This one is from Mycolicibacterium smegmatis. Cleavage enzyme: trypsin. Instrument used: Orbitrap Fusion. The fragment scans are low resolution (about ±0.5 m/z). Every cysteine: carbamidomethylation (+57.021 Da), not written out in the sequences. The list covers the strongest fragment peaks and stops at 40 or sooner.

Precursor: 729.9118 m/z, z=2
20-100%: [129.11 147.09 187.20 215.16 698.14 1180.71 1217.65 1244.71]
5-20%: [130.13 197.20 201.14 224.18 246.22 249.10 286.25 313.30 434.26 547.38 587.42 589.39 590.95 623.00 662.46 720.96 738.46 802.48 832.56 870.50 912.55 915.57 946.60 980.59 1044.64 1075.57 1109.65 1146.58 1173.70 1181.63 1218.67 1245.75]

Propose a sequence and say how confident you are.
KLAAENGIDLSTVK
Reliability: secure

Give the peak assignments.
y1-H2O at 129.11, y1 at 147.09, b2-H2O at 224.18, y2 at 246.22, b3 at 313.30, y4 at 434.26, y5 at 547.38, y6 at 662.46, precursor-H2O^2+ at 720.96, y8 at 832.56, b9 at 912.55, y9 at 946.60, y10 at 1075.57, y11 at 1146.58, y12 at 1217.65, y12 iso1 at 1218.67

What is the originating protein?
Dihydrolipoamide acetyltransferase component of pyruvate dehydrogenase complex (sucB, I7GD73), residues 280 to 293.